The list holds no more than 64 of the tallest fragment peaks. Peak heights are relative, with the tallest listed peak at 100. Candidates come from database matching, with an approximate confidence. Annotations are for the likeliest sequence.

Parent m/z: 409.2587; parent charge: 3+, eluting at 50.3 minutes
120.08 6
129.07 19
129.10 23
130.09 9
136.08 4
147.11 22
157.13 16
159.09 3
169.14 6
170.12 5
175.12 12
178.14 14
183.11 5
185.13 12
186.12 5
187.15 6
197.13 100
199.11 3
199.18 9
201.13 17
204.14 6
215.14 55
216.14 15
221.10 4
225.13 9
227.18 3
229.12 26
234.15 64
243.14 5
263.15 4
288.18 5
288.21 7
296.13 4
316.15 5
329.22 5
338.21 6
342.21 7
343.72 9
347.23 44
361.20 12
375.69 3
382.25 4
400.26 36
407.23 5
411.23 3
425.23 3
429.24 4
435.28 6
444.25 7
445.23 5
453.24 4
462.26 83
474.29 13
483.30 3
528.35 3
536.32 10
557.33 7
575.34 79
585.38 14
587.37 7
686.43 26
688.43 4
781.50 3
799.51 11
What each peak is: a2 = 215.14, y4 = 400.26, y7 = 686.43, y1-H2O = 129.10, y1 = 147.11, y6 = 585.38, y8 = 799.51, b2-H2O = 225.13, y1-NH3 = 130.09, y7 2+ = 343.72, y2 = 204.14, y2-H2O = 186.12, b2 = 243.14, y4-H2O = 382.25, y5 = 528.35, y8-H2O = 781.50
Proposed peptide: EIALLTGKPVGK, probability 0.99
PTMs: none; Molecular formula: C56H100N14O16; Calculated mass: 1224.7442 Da; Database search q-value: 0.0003; Precursor neutral mass: 1224.754 Da; Order taken from the database: E1-I2, A3-L4, P9-V10

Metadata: The digest was prepared with trypsin. Instrument = Orbitrap Fusion Lumos; fragmentation = HCD.